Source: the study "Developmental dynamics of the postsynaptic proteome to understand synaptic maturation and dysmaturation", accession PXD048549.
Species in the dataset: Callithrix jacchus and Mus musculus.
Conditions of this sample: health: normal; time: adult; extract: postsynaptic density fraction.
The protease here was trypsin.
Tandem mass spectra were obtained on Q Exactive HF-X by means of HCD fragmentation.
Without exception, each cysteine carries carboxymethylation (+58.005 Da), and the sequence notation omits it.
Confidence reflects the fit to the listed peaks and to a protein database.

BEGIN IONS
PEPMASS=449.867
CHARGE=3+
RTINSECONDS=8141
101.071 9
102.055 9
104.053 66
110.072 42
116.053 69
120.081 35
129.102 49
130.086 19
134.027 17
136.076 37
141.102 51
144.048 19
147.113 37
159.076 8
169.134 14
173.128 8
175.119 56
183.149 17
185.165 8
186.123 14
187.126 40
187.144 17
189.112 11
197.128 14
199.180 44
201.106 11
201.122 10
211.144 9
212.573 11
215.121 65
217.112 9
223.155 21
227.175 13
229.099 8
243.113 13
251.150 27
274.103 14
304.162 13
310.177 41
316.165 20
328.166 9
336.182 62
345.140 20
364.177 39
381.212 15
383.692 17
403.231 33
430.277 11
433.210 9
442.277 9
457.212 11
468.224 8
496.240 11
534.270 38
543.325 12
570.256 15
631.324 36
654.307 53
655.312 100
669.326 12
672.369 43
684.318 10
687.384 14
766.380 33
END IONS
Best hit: HIMSCSPMVER 99%
Elemental formula: C54H90N16O18S3
Explained intensity: 26%
Cleavages seen: 6 of 10
Protein: Synaptopodin (SYNPO, A0A8I3X673)
Position in protein: 708-718
Protein's organism: Callithrix jacchus
Neutral mass: 1346.579 Da
Ions assigned:
175.12  y1 +R
304.16  y2 +E
403.23  y3 +V
534.27  y4 +M
631.32  y5 +P
316.17  y5 2+
251.15  b2 +HI
364.18  b3-H2O
223.16  a2
328.17  int(PMV)
457.21  int(PMVE)
102.06  imm. E
104.05  imm. M
110.07  imm. H